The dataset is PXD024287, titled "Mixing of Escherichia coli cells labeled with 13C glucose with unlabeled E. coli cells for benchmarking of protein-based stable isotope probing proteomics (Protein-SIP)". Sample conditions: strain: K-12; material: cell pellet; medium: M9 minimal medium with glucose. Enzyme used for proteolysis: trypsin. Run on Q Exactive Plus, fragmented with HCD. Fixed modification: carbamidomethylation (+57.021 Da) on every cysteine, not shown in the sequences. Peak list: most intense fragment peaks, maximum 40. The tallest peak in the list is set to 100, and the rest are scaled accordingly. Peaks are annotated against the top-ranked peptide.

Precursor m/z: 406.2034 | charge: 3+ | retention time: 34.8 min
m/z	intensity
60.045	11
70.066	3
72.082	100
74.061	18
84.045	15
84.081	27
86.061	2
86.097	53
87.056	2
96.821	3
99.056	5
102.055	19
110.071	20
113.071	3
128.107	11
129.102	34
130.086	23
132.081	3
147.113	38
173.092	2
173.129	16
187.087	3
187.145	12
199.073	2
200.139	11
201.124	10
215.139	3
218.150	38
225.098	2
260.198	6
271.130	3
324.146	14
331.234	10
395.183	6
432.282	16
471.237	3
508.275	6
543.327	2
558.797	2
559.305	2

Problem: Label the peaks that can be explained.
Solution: 147.11 y(1) +K, 74.06 y(1)²⁺, 218.15 y(2) +A, 331.23 y(3) +I, 432.28 y(4) +T, 395.18 b(3) +AWH, 129.10 y(1)-H2O, 130.09 y(1)-NH3, 200.14 y(2)-H2O, 201.12 y(2)-NH3, 471.24 y(9)-H2O²⁺, 187.15 internal TI-CO, 215.14 internal TI, 225.10 internal HS, 324.15 internal WH, 60.05 imm S, 84.05 imm E-H2O, 84.08 imm K-NH3, 86.10 imm L/I, 102.06 imm E, 110.07 imm H

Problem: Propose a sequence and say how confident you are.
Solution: AWHSSSETIAK 0.99

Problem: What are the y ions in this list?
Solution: y1, y2, y3 and y4.

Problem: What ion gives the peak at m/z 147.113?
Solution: Identity of m/z 147.113: y(1) - the last residue (K), charge 1+.